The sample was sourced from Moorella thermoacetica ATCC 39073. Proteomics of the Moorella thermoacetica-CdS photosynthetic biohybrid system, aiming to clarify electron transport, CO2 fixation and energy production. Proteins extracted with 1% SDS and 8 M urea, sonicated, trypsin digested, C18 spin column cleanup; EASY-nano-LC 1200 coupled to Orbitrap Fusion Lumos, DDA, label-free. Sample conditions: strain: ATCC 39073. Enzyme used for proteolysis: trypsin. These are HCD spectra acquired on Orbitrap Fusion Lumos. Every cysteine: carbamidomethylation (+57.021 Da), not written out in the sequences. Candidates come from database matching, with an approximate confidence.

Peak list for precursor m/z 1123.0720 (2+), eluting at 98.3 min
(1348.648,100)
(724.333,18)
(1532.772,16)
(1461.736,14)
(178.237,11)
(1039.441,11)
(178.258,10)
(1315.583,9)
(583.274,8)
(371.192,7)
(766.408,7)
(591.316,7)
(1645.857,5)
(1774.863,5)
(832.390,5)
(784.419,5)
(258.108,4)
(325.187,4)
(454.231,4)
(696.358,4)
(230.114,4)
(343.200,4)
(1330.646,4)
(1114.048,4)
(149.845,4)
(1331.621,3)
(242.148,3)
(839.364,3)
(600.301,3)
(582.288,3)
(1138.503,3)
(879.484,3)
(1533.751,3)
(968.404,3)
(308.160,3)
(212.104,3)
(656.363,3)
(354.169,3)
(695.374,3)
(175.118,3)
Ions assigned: 175.118 is y1 +R | 724.333 is y7 | 839.364 is y8 +D | 968.404 is y9 +E | 1039.441 is y10 +A | 1138.503 is y11 +V | 1348.648 is y13 +PL | 1461.736 is y14 +I | 1532.772 is y15 +A | 1645.857 is y16 +L | 230.114 is b2 +QT | 343.200 is b3 +L | 600.301 is b5 +QE | 784.419 is b7 +LA | 1330.646 is y13-H2O | 1331.621 is y13-NH3 | 212.104 is b2-H2O | 325.187 is b3-H2O | 454.231 is b4-NH3 | 582.288 is b5-H2O | 583.274 is b5-NH3 | 695.374 is b6-H2O | 696.358 is b6-NH3 | 766.408 is b7-H2O | 879.484 is b8-H2O | 242.148 is LQ internal | 258.108 is QE internal | 371.192 is LQE internal
First choice: QTLQELAIPLVAEDTGGNYGR [highly likely]
Theoretical neutral mass: 2244.1386 Da; Intensity explained: 80%; Backbone bonds with an ion: 12 of 20; Residues the ladder does not order: Q1-T2, Q4-E5, P9-L10, T15-G20